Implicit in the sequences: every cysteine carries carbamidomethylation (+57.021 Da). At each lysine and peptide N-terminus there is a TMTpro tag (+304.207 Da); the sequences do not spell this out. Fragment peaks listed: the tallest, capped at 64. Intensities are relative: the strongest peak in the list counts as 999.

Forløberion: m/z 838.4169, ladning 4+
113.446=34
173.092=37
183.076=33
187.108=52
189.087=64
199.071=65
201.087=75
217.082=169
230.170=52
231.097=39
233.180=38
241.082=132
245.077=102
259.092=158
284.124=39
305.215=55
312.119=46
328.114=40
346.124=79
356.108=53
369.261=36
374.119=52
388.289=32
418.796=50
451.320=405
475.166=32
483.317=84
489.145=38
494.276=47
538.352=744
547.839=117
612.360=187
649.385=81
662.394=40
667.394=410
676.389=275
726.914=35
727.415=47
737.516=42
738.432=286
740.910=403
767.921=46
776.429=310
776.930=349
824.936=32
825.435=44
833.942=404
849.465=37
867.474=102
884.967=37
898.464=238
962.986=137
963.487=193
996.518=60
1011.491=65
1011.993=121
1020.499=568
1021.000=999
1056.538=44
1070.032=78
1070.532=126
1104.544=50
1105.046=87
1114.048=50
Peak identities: {"y1 +K": 451.320, "y2 +S": 538.352, "y3 +E": 667.394, "y4 +A": 738.432, "y5 +E": 867.474, "y6 +E": 996.518, "b1 +K": 737.516, "b1++": 369.261, "b2++ +V": 418.796, "b3++ +E": 483.317, "b4++ +E": 547.839, "b5++ +E": 612.360, "b6++ +Q": 676.389, "b7++ +E": 740.910, "b8++ +A": 776.429, "b9++ +D": 833.942, "b10++ +E": 898.464, "b11++ +E": 962.986, "b12++ +D": 1020.499, "b13++ +V": 1070.032, "y3-H2O": 649.385, "y5-H2O": 849.465, "b8-NH3++": 767.921, "b9-H2O++": 824.936, "b9-NH3++": 825.435, "b12-H2O++": 1011.491, "b12-NH3++": 1011.993, "b14-H2O++": 1104.544, "int EA-CO": 173.092, "int EA-H2O": 183.076, "int VS": 187.108, "int SE-CO": 189.087, "int SE-H2O": 199.071, "int EA": 201.087, "int SE": 217.082, "int EE-CO": 231.097, "int EE-H2O": 241.082, "int DE": 245.077, "int EE": 259.092, "int SEE-H2O": 328.114, "int SEE": 346.124, "int DEE-H2O": 356.108, "int DEE": 374.119, "int SEEE": 475.166, "int DEED": 489.145, "whole tag": 305.215, "b8++ 13C": 776.930, "b11++ 13C": 963.487, "b12++ 13C": 1021.000, "b13++ 13C": 1070.532, "b14-H2O++ 13C": 1105.046}
Leading candidate: KVEEEQEADEEDVSEEEAESK (prob. 0.99)
Elemental formula: C121[13C]21H227N27[15N]6O58
Calculated monoisotopic mass: 3349.6354 Da
Matched intensity: 94%
Bonds covered: 19 of 20
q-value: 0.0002
Organism: Homo sapiens
Precursor neutral mass: 3349.638 Da
Order not fixed by the main ion series: S14-E15

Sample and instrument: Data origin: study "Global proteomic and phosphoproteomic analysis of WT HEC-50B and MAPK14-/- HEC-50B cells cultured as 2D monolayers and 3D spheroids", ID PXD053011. The biological material was derived from Homo sapiens. The sample: strain: HEC-50B; material: cells; time: 12 days culture; extract: phosphopeptides (Fe-NTA enrichment); mixed conditions: wild type and MAPK14 knockout, 2D monolayer and 3D spheroid; fraction: 1. Proteins were cut into peptides with trypsin. MS2 spectra: HCD, acquired on Orbitrap Exploris 480.